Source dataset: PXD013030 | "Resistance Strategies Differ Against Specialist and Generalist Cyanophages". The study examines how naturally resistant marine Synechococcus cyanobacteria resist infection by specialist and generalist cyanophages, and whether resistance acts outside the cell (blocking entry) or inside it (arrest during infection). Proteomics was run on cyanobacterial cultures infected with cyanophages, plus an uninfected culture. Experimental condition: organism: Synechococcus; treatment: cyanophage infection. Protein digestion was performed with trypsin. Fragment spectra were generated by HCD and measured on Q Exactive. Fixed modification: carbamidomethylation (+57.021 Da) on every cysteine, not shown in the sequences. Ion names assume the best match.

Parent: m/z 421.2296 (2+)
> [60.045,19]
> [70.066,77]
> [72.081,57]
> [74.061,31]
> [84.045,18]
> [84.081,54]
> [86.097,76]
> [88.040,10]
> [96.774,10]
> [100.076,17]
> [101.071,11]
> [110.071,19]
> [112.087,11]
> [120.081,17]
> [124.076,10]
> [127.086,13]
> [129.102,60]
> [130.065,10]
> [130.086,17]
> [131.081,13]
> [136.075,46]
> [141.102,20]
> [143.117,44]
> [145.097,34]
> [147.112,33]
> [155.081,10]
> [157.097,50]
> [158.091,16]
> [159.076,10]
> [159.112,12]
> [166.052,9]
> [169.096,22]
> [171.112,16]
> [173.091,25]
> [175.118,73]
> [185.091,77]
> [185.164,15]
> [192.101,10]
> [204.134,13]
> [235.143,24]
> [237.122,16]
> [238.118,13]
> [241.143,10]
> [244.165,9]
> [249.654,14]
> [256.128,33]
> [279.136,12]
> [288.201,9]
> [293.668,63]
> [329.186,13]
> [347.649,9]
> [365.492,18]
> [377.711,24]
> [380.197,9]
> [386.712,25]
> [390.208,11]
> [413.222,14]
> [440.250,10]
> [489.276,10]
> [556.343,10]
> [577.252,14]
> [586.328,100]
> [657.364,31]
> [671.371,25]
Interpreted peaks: a1 = 60.045; immonium P = 70.066; immonium V = 72.081; immonium Q-NH3 = 84.045; immonium Q = 101.071; immonium R-NH3 = 112.087; internal PA-CO = 141.102; a2 = 157.097; y1-NH3 = 158.091; internal PA = 169.096; y1 = 175.118; b2 = 185.091; b3-H2O = 238.118; b3 = 256.128; y5^2 = 293.668; y6^2 = 329.186; y7^2 = 377.711; y3 = 390.208; y4 = 489.276; y5 = 586.328; y6 = 657.364
Proposed sequence: SPAPVQSR
Estimated probability: 0.99
Theoretical neutral mass: 840.4454 Da | Precursor mass error: -0.9 ppm | Share of listed intensity explained: 46% | Order not fixed by the main ion series: Q6-S7